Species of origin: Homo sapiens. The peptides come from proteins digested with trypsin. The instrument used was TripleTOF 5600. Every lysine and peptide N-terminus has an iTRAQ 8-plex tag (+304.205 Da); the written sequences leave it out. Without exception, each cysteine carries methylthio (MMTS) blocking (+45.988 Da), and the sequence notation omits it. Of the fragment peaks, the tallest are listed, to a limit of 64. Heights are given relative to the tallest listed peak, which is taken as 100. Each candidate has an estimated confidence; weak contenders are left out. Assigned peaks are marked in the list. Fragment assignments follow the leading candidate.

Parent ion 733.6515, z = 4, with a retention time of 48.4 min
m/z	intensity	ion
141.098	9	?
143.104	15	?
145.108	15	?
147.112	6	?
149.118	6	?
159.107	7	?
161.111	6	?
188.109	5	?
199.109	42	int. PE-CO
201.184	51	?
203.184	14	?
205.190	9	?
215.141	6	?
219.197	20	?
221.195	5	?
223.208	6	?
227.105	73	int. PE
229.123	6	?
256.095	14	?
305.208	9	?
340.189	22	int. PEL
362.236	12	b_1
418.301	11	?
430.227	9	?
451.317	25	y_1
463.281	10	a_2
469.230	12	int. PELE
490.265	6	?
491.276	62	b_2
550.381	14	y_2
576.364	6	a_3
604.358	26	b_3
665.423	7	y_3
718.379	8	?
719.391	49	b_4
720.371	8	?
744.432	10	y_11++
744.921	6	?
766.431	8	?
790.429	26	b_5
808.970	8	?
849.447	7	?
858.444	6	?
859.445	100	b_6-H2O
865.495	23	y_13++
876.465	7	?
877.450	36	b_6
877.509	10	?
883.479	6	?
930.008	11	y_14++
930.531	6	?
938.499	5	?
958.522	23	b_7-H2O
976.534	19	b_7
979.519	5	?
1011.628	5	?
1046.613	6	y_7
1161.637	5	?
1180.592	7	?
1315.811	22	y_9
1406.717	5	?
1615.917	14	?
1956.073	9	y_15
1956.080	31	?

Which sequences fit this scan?
1. GEIDASVPELEGDLRGPQVDVK (confidence 99%)

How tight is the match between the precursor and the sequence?
The mass error is -1.4 ppm, as the calculated m/z is 733.6525.

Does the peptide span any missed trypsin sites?
It contains 1, located after R15.

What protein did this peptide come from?
Neuroblast differentiation-associated protein AHNAK (AHNAK, Q09666), residues 1797 to 1818.

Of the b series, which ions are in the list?
b1, b2, b3, b4, b5, b6 and b7.